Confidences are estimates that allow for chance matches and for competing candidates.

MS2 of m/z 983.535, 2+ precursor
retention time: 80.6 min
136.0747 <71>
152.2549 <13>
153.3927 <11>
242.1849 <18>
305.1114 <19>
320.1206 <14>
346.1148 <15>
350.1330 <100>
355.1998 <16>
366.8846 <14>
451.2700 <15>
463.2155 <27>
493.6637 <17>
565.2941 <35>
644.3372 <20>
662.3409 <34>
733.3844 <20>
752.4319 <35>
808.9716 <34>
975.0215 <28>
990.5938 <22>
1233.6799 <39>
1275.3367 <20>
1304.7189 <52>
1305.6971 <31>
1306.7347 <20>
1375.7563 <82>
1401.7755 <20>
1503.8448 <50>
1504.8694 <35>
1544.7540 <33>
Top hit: DAYLKAANELKLATGPYK
Reliability: probable, 90%
Modified residues: none | Intensity explained: 72% | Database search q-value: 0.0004
Peak labels: imm. Y (136.0747), int(LK) (242.1849), b3 (350.1330), b4 (463.2155), y5 (565.2941), b6-H2O (644.3372), b6 (662.3409), b7 (733.3844), y14²⁺ (752.4319), y15²⁺ (808.9716), p-NH3²⁺ (975.0215), y9 (990.5938), y11 (1233.6799), y12 (1304.7189), y13 (1375.7563), b13 (1401.7755), y14 (1503.8448)

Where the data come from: The sample: organism: bacterioplankton community (unclassified bacteria); material: seawater, 0.2-3 µm filter fraction (free-living bacteria); setting: coastal North Sea, 1 m depth, spring phytoplankton bloom; time: sampling day 7; time of day: 9 pm (late); fraction: gel slice 19. Enzyme: trypsin. Peptides were fragmented with HCD and the spectra were recorded on Q Exactive.